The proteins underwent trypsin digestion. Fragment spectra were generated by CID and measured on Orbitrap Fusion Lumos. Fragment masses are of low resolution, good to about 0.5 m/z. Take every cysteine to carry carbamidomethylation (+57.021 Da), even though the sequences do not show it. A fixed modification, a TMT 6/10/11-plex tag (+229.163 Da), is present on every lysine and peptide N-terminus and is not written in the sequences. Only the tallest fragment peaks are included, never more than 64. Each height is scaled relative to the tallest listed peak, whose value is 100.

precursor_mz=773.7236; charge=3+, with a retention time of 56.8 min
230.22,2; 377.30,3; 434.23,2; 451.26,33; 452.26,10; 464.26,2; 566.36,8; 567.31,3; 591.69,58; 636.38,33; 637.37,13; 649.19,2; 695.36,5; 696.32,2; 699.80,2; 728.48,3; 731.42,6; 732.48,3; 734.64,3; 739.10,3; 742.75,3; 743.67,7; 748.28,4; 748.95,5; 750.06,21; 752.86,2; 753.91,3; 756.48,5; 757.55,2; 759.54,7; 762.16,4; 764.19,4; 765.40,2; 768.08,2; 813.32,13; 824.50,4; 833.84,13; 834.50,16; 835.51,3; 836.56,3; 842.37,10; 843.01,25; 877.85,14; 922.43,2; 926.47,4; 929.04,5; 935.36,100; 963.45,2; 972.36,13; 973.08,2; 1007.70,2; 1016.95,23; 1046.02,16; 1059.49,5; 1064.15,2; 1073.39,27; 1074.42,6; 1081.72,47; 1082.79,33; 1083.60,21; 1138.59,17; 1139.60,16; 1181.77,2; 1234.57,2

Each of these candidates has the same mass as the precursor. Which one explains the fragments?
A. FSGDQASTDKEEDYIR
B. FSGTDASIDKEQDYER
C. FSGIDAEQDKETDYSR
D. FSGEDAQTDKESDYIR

Candidate A. Matched b and y ions: 24 for A, 6 for B, 7 for C and 15 for D.

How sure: 99%
What each peak is:
377.30,b1+
434.23,y3-NH3+
451.26,y3+
452.26,y3+ isotope
464.26,b2+
566.36,y4+
567.31,y4+ isotope
591.69,y7++
636.38,b4+
637.37,b4+ isotope
649.19,y8++
695.36,y5+
696.32,y5+ isotope
813.32,b11++
824.50,y6+
833.84,y12-H2O++ or y12-NH3++
842.37,y12++
877.85,b12++
922.43,b7+
935.36,b13++
972.36,y15++
1016.95,b14++
1073.39,b15++
1138.59,b9+
1181.77,y7+